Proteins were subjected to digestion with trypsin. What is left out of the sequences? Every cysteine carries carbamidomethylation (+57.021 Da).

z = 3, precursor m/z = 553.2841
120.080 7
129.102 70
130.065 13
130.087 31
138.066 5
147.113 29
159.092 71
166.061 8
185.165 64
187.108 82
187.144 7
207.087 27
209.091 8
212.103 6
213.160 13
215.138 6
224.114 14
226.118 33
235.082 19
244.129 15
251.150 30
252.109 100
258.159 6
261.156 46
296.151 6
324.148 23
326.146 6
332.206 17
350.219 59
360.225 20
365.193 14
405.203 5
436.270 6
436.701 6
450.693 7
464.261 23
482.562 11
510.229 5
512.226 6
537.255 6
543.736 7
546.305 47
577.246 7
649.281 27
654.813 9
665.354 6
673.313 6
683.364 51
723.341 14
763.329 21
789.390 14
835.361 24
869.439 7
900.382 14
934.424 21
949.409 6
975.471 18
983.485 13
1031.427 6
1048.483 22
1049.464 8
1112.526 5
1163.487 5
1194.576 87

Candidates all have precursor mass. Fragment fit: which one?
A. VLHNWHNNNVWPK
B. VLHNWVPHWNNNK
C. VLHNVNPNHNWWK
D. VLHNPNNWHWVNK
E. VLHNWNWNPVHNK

Candidate D: VLHNPNNWHWVNK. How many b and y ions match? 7 for A, 8 for B, 7 for C, 16 for D and 8 for E.

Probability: 0.99
Fragment annotation: 129.102 is y1-18, 130.087 is y1-17, 147.113 is y1, 159.092 is W immonium, 185.165 is a2, 212.103 is int(NP), 213.160 is b2, 224.114 is int(HN-28), 244.129 is y2-17, 251.150 is int(LH), 252.109 is int(HN), 261.156 is y2, 296.151 is int(WH-28), 324.148 is int(WH), 326.146 is int(NPN), 332.206 is b3-18, 350.219 is b3, 360.225 is y3, 365.193 is int(LHN), 436.270 is a4, 464.261 is b4, 482.562 is y11^3, 510.229 is int(WHW), 512.226 is int(PNNW), 537.255 is int(HWVN), 546.305 is y4, 649.281 is int(PNNWH), 654.813 is y10^2, 683.364 is y5, 723.341 is y11^2, 789.390 is b7, 835.361 is int(PNNWHW), 869.439 is y6, 975.471 is b8, 983.485 is y7, 1112.526 is b9, 1194.576 is y9